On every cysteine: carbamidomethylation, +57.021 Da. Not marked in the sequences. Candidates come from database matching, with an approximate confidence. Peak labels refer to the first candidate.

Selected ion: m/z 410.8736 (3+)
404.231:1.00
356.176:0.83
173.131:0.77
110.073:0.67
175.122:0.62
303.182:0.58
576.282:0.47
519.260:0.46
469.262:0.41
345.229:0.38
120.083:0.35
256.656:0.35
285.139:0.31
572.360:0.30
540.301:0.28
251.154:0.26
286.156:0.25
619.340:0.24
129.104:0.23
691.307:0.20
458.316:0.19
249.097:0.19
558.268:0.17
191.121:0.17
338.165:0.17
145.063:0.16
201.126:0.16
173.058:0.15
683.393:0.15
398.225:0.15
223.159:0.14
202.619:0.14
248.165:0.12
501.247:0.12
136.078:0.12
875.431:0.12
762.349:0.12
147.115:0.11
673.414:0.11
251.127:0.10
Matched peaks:
y3 404.23
b3 356.18
imm H 110.07
y1 175.12
y2 303.18
y5 576.28
y4 519.26
b4 469.26
imm F 120.08
int(FH) 285.14
b5 540.30
int(HL) 251.15
y2-NH3 286.16
y6 691.31
y5-H2O 558.27
a2 191.12
b3-H2O 338.17
int(N(+0.98)G-CO) 145.06
int(N(+0.98)G) 173.06
int(FHL) 398.23
int(HL-CO) 223.16
y3^2+ 202.62
y4-H2O 501.25
y8 875.43
y7 762.35
y4-H2O^2+ 251.13
Potential peptides:
* AFHLAN(+0.98)GDTQR - very strong
Molecular formula: C52H79N17O18
Theoretical neutral mass: 1229.5789 Da
Mass error: +16.3 ppm
Matched intensity: 71%
Cleavages seen: 8 of 10
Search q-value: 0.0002
Protein match: Probable glycine dehydrogenase (decarboxylating) subunit 2 (gcvPB, A0A2X0QD22)
Species: Brochothrix thermosphacta
Residues the ladder does not order: A1-H3

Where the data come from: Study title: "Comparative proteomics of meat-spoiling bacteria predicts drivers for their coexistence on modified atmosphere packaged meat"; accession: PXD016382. Recorded for this sample: material: bacterial cells; medium: meat simulation medium; time: exponential growth phase. The enzyme used for digestion was trypsin. Peptides were fragmented with HCD and the spectra were recorded on Q Exactive HF-X.